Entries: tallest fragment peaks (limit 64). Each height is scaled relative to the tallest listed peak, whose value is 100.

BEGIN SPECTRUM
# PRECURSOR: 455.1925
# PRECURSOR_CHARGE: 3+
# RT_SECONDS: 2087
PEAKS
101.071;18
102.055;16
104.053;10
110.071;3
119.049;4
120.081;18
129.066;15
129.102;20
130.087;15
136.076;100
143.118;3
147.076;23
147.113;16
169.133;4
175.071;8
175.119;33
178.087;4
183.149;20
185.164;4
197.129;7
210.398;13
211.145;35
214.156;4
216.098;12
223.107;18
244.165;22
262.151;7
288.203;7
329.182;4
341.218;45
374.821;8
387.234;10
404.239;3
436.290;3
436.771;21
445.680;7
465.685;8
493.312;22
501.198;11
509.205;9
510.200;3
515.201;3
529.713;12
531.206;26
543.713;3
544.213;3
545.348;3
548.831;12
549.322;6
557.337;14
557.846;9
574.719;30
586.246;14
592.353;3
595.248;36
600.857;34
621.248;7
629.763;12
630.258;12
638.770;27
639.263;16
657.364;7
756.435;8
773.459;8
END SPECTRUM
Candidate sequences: none found
Neutral mass: 1362.556 Da

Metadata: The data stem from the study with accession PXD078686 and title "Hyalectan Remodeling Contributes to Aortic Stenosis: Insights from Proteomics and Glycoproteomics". Species: Homo sapiens. The sample: material: aortic valve leaflet; extract: 4 M guanidine hydrochloride extract (core matrisome), deglycosylated. Peptides were generated by digestion with trypsin. Instrument: Q Exactive HF, HCD.